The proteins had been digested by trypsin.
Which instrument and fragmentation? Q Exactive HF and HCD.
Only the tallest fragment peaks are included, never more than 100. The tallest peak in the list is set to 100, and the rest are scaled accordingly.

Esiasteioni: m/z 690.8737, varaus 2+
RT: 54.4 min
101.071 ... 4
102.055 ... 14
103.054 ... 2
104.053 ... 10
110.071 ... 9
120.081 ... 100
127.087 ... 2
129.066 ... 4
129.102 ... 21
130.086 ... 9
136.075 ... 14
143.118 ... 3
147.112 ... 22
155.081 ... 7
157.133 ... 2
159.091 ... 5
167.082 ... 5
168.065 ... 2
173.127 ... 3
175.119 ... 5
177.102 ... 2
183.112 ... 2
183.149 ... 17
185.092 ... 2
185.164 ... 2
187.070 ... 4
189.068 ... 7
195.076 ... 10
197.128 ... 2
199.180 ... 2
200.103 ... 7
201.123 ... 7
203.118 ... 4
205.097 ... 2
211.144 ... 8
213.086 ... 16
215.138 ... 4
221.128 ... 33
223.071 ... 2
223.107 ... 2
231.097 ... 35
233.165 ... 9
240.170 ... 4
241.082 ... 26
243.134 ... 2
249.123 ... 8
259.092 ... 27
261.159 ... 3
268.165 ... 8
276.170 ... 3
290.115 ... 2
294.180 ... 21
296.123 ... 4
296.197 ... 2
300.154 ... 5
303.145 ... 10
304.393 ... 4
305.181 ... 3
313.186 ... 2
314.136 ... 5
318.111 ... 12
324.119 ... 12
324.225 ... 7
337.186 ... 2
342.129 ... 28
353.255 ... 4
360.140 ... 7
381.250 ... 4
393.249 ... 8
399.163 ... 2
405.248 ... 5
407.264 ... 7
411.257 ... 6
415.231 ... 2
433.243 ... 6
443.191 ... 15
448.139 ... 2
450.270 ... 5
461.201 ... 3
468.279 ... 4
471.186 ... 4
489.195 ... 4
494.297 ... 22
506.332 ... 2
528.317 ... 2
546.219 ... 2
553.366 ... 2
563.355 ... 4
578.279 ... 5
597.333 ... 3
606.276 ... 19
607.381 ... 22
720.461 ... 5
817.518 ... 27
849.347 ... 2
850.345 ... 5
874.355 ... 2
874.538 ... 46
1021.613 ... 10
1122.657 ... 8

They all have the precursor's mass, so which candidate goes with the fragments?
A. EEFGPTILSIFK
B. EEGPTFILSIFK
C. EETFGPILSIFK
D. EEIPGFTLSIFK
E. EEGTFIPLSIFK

Choice C, EETFGPILSIFK.

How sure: 99%
Fragment annotation:
102.055  a1
120.081  imm F
127.087  internal GP-CO
129.102  y1-H2O
130.086  y1-NH3
147.112  y1
155.081  internal GP
173.127  internal LS-CO
177.102  internal FG-CO
183.112  internal LS-H2O
183.149  internal PI-CO
201.123  internal LS
205.097  internal FG
211.144  internal PI
221.128  internal TF-CO
231.097  a2
233.165  internal IF-CO
241.082  b2-H2O
249.123  internal TF
259.092  b2
261.159  internal IF
268.165  internal GPI
276.170  y2-H2O
294.180  y2
342.129  b3-H2O
360.140  b3
381.250  internal GPIL
407.264  y3
411.257  internal PILS
415.231  internal FGPI
489.195  b4-H2O
494.297  y4
546.219  b5-H2O
607.381  y5
720.461  y6
817.518  y7
874.538  y8
1021.613  y9
1122.657  y10